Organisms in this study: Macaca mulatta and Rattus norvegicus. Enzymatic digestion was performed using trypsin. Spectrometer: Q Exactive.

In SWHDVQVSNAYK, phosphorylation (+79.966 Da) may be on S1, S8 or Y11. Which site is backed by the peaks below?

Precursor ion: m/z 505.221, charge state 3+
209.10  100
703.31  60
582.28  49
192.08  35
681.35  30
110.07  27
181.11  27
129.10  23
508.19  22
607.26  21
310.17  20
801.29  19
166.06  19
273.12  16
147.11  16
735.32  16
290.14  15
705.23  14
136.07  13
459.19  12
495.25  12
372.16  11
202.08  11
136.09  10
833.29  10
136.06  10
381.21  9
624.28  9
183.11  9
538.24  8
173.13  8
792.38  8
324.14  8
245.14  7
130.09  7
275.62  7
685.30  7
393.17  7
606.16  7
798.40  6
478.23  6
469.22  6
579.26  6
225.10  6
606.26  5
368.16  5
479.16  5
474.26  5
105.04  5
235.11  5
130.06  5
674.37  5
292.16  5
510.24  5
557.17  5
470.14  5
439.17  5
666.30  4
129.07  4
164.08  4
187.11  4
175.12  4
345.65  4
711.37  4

There is a fit between y5+ at 582.28, y6+ at 681.35 and b5+ at 705.23 and S1, and none between y5+ at 582.28, y6+ at 681.35 and b5+ at 705.23 and S8. Ion(s) y2+ at 310.17, y5+ at 582.28 and y6+ at 681.35: match for S1, no match for Y11. S[Phospho]WHDVQVSNAYK, modified at S1.

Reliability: near certain
Ions assigned: 110.07 = imm H; 129.10 = y1-H2O+; 130.09 = y1-NH3+; 136.07 = imm Y; 147.11 = y1+; 273.12 = SNA internal; 292.16 = y2-H2O+; 310.17 = y2+; 368.16 = b6-H3PO4++; 381.21 = y3+; 393.17 = b3-H3PO4+; 439.17 = WHD internal; 478.23 = y4-NH3+; 495.25 = y4+; 508.19 = b4-H3PO4+; 538.24 = WHDV internal; 582.28 = y5+; 606.16 = b4+; 607.26 = b5-H3PO4+; 681.35 = y6+; 705.23 = b5+; 735.32 = b6-H3PO4+; 792.38 = y7-NH3+; 833.29 = b6+